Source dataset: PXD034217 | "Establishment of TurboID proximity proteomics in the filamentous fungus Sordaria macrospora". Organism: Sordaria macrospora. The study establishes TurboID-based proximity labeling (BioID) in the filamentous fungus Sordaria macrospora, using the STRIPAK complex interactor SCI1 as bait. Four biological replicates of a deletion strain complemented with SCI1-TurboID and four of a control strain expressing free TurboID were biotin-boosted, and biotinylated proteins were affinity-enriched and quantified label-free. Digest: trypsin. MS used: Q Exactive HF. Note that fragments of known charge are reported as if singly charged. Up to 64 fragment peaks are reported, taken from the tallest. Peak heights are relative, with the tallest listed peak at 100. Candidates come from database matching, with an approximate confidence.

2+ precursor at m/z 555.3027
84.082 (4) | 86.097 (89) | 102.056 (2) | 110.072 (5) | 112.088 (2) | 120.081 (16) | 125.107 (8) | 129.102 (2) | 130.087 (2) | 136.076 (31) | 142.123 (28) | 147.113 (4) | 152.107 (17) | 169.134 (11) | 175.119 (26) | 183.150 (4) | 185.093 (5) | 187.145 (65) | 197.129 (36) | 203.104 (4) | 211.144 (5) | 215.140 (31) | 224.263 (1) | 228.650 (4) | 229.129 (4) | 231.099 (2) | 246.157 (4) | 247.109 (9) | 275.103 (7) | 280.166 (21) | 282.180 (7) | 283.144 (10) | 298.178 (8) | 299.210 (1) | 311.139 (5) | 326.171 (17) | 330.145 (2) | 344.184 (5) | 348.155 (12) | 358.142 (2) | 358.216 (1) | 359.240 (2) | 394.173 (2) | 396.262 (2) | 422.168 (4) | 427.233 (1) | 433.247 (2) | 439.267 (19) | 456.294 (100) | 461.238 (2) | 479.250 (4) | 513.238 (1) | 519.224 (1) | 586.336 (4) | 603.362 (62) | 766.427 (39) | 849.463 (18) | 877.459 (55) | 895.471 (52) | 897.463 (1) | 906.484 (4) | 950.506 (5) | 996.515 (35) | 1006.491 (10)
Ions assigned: 175.119: y1, 246.157: y2, 359.240: y3, 456.294: y4, 228.650: y4++, 603.362: y5, 766.427: y6, 895.471: y7, 996.515: y8, 215.140: b2, 344.184: b3, 229.129: y2-NH3, 439.267: y4-NH3, 586.336: y5-NH3, 877.459: y7-H2O, 197.129: b2-H2O, 326.171: b3-H2O, 187.145: a2, 183.150: int PL-CO, 203.104: int TT(fo)-CO, 211.144: int PL, 231.099: int TT(fo), 282.180: int PLA, 283.144: int YF-CO, 311.139: int YF, 358.216: int FPL, 86.097: immonium L/I, 112.088: immonium R-NH3, 120.081: immonium F, 136.076: immonium Y
Proposed peptide: LTT(fo)YFPLAR
Reliability: 0.90
Modified residues: formylation on T3
Molecular formula: C53H80N12O14
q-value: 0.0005